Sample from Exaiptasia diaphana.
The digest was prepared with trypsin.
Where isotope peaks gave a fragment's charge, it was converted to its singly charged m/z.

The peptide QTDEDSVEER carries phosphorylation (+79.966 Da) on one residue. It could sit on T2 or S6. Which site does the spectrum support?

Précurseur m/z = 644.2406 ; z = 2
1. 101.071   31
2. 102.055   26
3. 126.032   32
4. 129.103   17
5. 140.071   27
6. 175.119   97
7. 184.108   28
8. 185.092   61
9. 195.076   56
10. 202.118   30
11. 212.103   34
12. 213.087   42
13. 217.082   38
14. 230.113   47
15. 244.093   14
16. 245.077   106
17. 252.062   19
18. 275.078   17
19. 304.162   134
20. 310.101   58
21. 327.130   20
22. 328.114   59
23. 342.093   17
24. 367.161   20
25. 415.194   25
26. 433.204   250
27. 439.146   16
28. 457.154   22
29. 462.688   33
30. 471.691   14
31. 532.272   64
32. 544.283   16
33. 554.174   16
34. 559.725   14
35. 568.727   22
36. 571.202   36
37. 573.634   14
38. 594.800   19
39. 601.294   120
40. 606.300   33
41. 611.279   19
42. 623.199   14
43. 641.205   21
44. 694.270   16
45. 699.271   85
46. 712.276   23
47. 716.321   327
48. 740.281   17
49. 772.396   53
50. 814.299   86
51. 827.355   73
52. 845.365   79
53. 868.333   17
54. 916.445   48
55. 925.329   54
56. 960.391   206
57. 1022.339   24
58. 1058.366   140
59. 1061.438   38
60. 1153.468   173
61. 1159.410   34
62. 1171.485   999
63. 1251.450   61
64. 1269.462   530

The modification must be on S6, not on T2, to fit y5 at 699.271, y6 at 814.299 and y8 at 1058.366. The modified residue is S6: QTDEDS(ph)VEER.

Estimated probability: 0.99
Assigned peaks: 101.071 -> a1 | 102.055 -> imm. E | 175.119 -> y1 | 202.118 -> a2 | 212.103 -> b2-H2O | 213.087 -> b2-NH3 | 217.082 -> int(TD) | 230.113 -> b2 | 245.077 -> int(DE) | 304.162 -> y2 | 327.130 -> b3-H2O | 328.114 -> b3-NH3 | 415.194 -> y3-H2O | 433.204 -> y3 | 457.154 -> b4-NH3 | 532.272 -> y4 | 571.202 -> b5-H2O | 601.294 -> y5-H3PO4 | 699.271 -> y5 | 716.321 -> y6-H3PO4 | 814.299 -> y6 | 845.365 -> y7-H3PO4 | 925.329 -> y7-H2O | 960.391 -> y8-H3PO4 | 1058.366 -> y8 | 1061.438 -> y9-H3PO4 | 1159.410 -> y9